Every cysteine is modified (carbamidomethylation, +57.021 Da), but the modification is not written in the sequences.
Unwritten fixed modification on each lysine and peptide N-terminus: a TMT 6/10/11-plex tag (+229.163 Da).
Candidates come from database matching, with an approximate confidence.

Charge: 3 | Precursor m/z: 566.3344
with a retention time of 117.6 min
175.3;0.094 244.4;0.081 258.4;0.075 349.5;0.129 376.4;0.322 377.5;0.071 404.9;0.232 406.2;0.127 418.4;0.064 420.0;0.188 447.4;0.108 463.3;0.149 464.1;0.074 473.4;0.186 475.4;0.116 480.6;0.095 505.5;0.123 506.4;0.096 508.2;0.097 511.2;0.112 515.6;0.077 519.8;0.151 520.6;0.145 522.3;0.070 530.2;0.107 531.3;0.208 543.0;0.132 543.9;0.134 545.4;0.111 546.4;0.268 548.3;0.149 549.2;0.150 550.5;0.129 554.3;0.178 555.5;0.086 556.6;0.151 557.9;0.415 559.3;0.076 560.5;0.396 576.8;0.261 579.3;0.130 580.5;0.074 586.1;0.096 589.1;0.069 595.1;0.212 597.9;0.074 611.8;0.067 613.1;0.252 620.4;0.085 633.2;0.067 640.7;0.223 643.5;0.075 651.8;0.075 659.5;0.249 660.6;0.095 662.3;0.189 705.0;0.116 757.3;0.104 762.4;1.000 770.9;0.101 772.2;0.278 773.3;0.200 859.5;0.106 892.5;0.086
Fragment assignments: 175.3 is y(1), 258.4 is b(2)^2, 418.4 is y(3), 420.0 is b(5)^2, 463.3 is b(6)^2, 515.6 is b(2), 519.8 is b(7)^2, 546.4 is y(4), 560.5 is precursor-H2O^3, 576.8 is b(8)^2, 640.7 is b(9)^2, 659.5 is y(5), 660.6 is y(5) M+1, 762.4 is b(11)^2, 859.5 is y(7)
Rank 1: REPLLSLLQQDR
P(correct): 99%
Theoretical neutral mass: 1695.9835 Da
Precursor error: -1.2 ppm
Species: Homo sapiens
Measured neutral mass: 1695.981 Da
Order not fixed by the main ion series: R1-E2, P3-L5, Q10-D11

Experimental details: The sample material stems from Homo sapiens. Experimental condition: extract: streptavidin enrichment of proximity-biotinylated plasma membrane proteins. Peptides were generated by digestion with trypsin. Acquisition details: instrument Orbitrap Fusion Lumos, fragmentation CID. MS2 resolution: low (0.5 m/z tolerance).